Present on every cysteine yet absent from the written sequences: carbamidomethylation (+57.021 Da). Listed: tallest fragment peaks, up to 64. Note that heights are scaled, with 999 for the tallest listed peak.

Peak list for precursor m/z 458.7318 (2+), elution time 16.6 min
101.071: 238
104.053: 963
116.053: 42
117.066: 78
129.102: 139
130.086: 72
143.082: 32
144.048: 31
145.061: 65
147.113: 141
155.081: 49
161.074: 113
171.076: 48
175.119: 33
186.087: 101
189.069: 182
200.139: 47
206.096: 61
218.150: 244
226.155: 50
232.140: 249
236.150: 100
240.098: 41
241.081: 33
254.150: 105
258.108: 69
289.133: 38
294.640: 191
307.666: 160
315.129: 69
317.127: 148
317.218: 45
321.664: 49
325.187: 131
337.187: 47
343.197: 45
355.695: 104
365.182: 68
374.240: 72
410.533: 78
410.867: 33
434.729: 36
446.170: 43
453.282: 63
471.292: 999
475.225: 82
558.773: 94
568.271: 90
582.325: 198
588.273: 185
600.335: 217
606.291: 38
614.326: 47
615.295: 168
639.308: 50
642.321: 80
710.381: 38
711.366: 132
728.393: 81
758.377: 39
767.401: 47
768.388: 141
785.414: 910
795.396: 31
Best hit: MGQEPGVAK
Probability correct: 99%
PTMs: none
Precursor mass error: +0.7 ppm
Matched intensity: 72%
Backbone bonds with an ion: 8 of 8
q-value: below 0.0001
Source protein: Claudin-11 (CLDN11, O75508)
Neutral mass: 915.449 Da
Order taken from the database: none
Identified fragments: 101.071: Q immonium | 104.053: M immonium | 129.102: y1-H2O | 130.086: y1-NH3 | 147.113: y1 | 155.081: internal PG | 161.074: a2 | 186.087: internal GQ | 189.069: b2 | 200.139: y2-H2O | 218.150: y2 | 236.150: y5(2+) | 240.098: internal QE-H2O | 254.150: internal PGV | 258.108: internal QE | 289.133: a3 | 315.129: internal GQE | 317.127: b3 | 317.218: y3 | 325.187: internal PGVA | 355.695: y7-H2O(2+) | 374.240: y4 | 446.170: b4 | 471.292: y5 | 582.325: y6-H2O | 600.335: y6 | 710.381: y7-H2O | 711.366: y7-NH3 | 728.393: y7 | 767.401: y8-H2O | 768.388: y8-NH3 | 785.414: y8

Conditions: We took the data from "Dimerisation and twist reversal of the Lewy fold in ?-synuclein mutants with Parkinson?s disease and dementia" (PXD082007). Sampled organism(s): Homo sapiens. Recorded for this sample: material: brain; extract: sarkosyl-insoluble fraction; clinical group: Parkinson's disease; method: label-free LC-MS/MS, Q Exactive Plus. For digestion, trypsin was used. Ion dissociation was performed by HCD.